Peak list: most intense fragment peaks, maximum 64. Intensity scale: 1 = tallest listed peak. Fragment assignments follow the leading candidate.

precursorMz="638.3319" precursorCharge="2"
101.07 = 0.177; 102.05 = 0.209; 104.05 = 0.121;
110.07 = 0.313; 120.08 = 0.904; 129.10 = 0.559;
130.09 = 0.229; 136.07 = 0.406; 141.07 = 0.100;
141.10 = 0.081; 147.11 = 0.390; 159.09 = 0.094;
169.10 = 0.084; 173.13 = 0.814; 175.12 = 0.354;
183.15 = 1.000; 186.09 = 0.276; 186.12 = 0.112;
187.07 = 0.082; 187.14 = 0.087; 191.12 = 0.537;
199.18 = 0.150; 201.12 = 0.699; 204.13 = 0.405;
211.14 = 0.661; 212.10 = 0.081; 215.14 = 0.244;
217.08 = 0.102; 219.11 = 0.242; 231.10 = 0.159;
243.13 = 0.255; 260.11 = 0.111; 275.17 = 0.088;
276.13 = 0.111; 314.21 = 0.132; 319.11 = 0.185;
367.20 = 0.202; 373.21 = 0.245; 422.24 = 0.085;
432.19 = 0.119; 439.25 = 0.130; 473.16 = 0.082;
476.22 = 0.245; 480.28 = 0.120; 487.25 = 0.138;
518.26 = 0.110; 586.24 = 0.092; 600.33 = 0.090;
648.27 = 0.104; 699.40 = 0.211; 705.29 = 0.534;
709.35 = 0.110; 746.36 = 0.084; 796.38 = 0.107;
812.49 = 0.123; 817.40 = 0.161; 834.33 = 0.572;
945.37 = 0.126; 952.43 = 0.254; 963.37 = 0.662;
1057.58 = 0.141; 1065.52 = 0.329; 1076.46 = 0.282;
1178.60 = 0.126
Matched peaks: {"a2": 183.15, "b2": 211.14, "y1-H2O": 129.10, "immonium Y": 136.07, "y2": 204.13, "y1": 147.11, "y9": 1065.52, "y8": 952.43, "y1-NH3": 130.09, "y3": 367.20, "immonium Q": 101.07, "b4": 439.25, "y10": 1178.60, "y4": 480.28, "y2-H2O": 186.12, "y6": 709.35, "b7": 796.38, "int. DQND": 473.16}
ID: PLLDQNDLYGK [high, 99%]
Elemental formula: C57H90N14O19 | Monoisotopic mass: 1274.6507 Da | Mass error: -1.1 ppm | Explained intensity: 33% | Cleavages seen: 9 of 10 | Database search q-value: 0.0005 | Measured neutral mass: 1274.649 Da | Residues whose order the peaks leave open: N6-D7

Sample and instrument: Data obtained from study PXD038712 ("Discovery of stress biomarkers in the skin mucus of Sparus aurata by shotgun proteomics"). Origin (species): Sparus aurata. Conditions of this sample: material: skin mucus; treatment: hypoxia. Proteolytic enzyme: trypsin. Source instrument: Q Exactive.